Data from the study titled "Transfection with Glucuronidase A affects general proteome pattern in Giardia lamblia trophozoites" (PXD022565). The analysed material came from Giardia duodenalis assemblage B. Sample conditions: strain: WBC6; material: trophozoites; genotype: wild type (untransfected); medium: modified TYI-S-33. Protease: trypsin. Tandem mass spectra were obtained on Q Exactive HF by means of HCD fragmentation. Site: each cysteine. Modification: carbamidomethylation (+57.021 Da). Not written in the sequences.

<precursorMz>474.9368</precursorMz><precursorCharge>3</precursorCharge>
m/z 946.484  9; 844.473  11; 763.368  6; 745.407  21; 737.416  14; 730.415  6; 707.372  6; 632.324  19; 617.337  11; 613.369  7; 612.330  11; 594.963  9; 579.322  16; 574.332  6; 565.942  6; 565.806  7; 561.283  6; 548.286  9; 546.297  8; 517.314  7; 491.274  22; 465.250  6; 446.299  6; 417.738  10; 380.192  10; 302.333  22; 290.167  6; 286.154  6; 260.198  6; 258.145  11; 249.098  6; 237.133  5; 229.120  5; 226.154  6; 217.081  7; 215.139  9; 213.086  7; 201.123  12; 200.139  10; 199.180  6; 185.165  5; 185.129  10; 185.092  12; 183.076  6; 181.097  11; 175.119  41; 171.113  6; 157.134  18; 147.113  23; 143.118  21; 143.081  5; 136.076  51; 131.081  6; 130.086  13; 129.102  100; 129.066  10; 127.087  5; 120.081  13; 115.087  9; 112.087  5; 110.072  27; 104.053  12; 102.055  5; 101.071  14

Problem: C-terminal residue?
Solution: Lysine [K].

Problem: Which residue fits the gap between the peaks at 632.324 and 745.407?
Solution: The spacing comes out at 113.083. That corresponds to leucine or isoleucine (L/I), residue mass 113.084.

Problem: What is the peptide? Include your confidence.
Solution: {"AKIEHVLDLQEK": "99%"}

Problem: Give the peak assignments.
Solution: imm(Q) 101.071, imm(E) 102.055, imm(H) 110.072, y1-H2O 129.102, y1-NH3 130.086, y1 147.113, b2 200.139, y2-H2O 258.145, b5(2+) 290.167, int(IEH) 380.192, y8(2+) 491.274, b10-NH3(2+) 565.806, b10(2+) 574.332, b5 579.322, y10(2+) 612.330, y5 632.324, y6 745.407, y7 844.473

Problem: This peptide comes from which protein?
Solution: Chromosome segregation protein SMC/ coiled-coil protein (QR46_4675, A0A132NNJ6), residues 1070 to 1081.